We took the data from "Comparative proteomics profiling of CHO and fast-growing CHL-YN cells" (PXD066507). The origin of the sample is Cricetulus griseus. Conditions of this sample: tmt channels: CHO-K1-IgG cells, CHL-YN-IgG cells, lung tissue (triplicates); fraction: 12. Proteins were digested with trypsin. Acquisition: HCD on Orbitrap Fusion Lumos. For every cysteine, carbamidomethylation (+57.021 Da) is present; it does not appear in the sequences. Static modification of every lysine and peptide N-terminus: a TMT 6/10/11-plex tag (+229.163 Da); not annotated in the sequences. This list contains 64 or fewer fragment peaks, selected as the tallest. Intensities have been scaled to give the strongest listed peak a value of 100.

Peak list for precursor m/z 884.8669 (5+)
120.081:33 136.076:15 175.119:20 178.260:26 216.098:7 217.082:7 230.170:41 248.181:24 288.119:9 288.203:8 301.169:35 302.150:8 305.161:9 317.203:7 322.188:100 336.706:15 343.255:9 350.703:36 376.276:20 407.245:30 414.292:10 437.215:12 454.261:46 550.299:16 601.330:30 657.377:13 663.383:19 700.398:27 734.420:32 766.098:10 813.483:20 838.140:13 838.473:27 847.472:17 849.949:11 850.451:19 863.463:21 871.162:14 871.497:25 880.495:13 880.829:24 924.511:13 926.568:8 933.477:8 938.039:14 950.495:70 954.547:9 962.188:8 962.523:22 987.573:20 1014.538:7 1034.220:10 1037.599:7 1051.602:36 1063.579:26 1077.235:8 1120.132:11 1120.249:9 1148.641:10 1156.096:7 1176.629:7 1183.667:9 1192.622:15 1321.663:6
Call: SHFVLIAGEPLREPVVQHGPFVMNTNEEISEAILDFR
Reliability: high
Modifications: only the fixed ones
Explained intensity: 73%
Measured neutral mass: 4419.298 Da
Order not shown by the fragments: A7-E9, P10-V15, P20-F21, M23-N24, T25-N26
Ion assignments: 322.188 (y2), 950.495 (y8), 454.261 (b2), 230.170 (intact tag), 1051.602 (b17++), 350.703 (b4++), 301.169 (b3++), 120.081 (immonium F), 734.420 (y6), 601.330 (b3), 407.245 (b5++), 700.398 (b4), 1063.579 (y9), 880.829 (b22+++ iso1), 962.523 (b24+++ iso1), 863.463 (y7), 813.483 (b5), 175.119 (y1), 987.573 (b16++), 663.383 (y5), 847.472 (b21+++), 550.299 (y4), 1192.622 (y10), 938.039 (b15++), 880.495 (b22+++), 437.215 (y3), 1120.132 (b18++), 766.098 (b19+++), 1148.641 (b19++), 305.161 (y2-NH3), 1183.667 (b9), 288.119 (SEA internal), 933.477 (y8-NH3), 302.150 (GPF internal), 926.568 (b6), 962.188 (b24+++), 317.203 (b1), 216.098 (NT internal), 217.082 (SE internal), 1321.663 (y11)